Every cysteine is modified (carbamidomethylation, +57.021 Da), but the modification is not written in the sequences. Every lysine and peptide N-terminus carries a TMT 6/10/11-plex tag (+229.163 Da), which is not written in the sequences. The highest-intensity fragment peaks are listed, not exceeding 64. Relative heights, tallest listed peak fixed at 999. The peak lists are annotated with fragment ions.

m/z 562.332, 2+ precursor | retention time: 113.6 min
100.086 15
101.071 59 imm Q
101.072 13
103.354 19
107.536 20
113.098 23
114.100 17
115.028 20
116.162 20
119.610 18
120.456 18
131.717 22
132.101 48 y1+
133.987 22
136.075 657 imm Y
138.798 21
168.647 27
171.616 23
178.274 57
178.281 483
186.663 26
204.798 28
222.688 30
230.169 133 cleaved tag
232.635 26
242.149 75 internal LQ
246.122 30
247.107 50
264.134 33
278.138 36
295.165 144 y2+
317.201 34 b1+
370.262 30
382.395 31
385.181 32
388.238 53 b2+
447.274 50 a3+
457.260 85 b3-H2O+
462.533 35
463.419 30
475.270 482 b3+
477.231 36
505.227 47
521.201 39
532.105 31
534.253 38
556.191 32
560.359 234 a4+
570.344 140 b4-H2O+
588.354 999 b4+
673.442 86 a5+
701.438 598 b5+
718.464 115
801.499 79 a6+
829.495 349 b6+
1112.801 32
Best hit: SASILQYL
Estimated confidence: firm
Could also be: -
Calculated monoisotopic mass: 1122.6488 Da
Protein match: Coagulation factor IX (F9, P19540)
Location: 356-363
Order taken from the database: none

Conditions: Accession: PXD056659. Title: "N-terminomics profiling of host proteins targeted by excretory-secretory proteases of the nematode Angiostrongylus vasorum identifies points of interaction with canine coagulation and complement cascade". Species listed for the study: Canis lupus familiaris and Angiostrongylus vasorum. Sample details: material: plasma (citrate); health: healthy; tmt channels: Angiostrongylus vasorum ESP-treated and PBS control, 5 dogs each; extract: post-polymer N-terminal peptides (TAILS). Proteins were cut into peptides with trypsin. Instrument: Orbitrap Fusion Lumos, HCD.